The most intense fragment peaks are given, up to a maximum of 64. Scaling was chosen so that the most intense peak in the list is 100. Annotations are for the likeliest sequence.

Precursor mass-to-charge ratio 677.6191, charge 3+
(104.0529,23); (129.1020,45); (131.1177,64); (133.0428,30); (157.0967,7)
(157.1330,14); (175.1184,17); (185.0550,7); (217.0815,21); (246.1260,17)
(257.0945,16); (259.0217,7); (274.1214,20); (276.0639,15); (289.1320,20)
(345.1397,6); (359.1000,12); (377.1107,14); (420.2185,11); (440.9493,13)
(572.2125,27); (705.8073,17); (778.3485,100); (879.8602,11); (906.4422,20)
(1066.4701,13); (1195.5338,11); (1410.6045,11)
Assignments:
175.1184	y1
420.2185	y4
778.3485	y7
906.4422	y8
1066.4701	y9
1410.6045	y12
705.8073	y12^2+
274.1214	b2
246.1260	a2
217.0815	internal DT
276.0639	internal C[+57.0215]D
289.1320	internal C[+57.0215]K
345.1397	internal SEQ
359.1000	internal C[+57.0215]DT-H2O
377.1107	internal C[+57.0215]DT
104.0529	Imm-M
133.0428	Imm-C(cam)
Possible identities:
1) LC[+57.0215]DTMSEQC[+57.0215]KPTC[+57.0215]SGTR (0.90)
Precursor error: +1.4 ppm
Explained intensity: 62%
Source protein: Uromodulin (Umod, P27590)
Location: 573-589
Organism: Rattus norvegicus
Neutral mass: 2029.835 Da
Order taken from the database: L1-C2, D3-M5, S6-Q8, P11-C13, S14-T16

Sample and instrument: The sample under study is from Rattus norvegicus. Conditions of this sample: method: nanoLC-MS/MS, data-dependent acquisition, label-free. The peptides come from proteins digested with trypsin.